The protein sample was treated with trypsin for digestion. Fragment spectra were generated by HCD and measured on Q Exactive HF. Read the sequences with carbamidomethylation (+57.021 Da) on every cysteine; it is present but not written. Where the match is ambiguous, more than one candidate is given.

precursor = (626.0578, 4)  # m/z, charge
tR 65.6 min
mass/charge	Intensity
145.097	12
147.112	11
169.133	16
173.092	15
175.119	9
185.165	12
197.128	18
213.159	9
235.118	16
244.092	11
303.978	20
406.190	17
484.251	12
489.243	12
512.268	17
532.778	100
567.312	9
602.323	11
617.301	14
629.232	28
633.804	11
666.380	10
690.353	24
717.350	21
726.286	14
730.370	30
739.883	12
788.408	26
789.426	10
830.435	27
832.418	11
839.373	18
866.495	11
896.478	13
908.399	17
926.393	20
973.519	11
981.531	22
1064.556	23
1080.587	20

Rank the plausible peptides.
1. SAM[Oxidation]AHDPISPVLSDPHLDAVEQR (very high, 99%)

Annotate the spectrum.
169.133: internal PV-CO, 175.119: y1, 185.165: internal VL-CO, 197.128: internal PV, 213.159: internal VL, 235.118: internal PH, 484.251: y8²⁺, 512.268: internal PVLSD, 532.778: y9²⁺, 602.323: y5, 629.232: b6, 633.804: y11²⁺, 690.353: y12²⁺, 717.350: y6, 726.286: b7, 739.883: y13²⁺, 788.408: y14²⁺, 830.435: y7, 839.373: b8, 908.399: b9-H2O, 926.393: b9, 1064.556: y9

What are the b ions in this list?
b6, b7, b8 and b9.

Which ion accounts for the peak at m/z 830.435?
The peak at m/z 830.435 belongs to y7, i.e. the last 7 residues (LDAVEQR), charge 1+.

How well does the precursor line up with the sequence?
The theoretical m/z is 626.0577, which gives an error of +0.2 ppm.

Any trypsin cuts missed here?
None present.